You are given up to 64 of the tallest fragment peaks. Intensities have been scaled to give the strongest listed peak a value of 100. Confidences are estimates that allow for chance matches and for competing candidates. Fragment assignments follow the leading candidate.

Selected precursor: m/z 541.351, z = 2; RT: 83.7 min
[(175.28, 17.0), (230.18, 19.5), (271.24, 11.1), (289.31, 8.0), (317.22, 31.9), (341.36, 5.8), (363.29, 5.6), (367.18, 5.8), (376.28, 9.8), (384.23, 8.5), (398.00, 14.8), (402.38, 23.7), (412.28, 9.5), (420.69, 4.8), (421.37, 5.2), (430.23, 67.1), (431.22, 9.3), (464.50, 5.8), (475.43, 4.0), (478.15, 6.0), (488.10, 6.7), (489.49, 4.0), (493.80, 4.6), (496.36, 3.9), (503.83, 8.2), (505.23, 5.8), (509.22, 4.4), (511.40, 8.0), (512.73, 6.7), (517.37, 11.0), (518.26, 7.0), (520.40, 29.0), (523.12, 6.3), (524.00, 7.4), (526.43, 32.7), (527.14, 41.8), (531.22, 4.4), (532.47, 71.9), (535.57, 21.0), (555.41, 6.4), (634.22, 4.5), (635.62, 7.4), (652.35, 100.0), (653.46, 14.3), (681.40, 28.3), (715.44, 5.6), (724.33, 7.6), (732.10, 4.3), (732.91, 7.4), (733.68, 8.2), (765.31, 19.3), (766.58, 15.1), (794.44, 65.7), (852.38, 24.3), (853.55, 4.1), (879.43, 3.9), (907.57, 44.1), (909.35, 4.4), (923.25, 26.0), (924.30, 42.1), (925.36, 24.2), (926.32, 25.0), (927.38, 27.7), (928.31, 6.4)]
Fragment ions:
y6: 652.35
parent-H2O 2+: 532.47
b2: 430.23
b6: 794.44
b7: 907.57
b3: 527.14
b1: 317.22
b5: 681.40
a2: 402.38
y7: 765.31
y6 M+1: 653.46
b2-H2O: 412.28
b2 M+1: 431.22
y3-NH3: 384.23
a1: 289.31
y5: 555.41
b3-H2O: 509.22
What it could be:
  (+229.16)-SLPPGLLR	very high, 99%
Mods: a TMT 6/10/11-plex tag on the N-terminus; Molecular formula: C47[13C]4H89N12[15N]O12; Matched intensity: 51%; Bond coverage: 6 of 7; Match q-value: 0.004; Stretches of unproven order: P4-G5

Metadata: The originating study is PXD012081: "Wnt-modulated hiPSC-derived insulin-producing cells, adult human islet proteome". The sample derives from Homo sapiens. Sample conditions: run type: fraction series; material: hiPSC-derived pancreatic endocrine cells and adult pancreatic islets (mixed in TMT pool); extract: basic pH reversed-phase peptide fraction. The proteins had been digested by trypsin. MS instrument: Orbitrap Fusion | fragmentation: CID. Fragment m/z values are accurate only to about 0.5.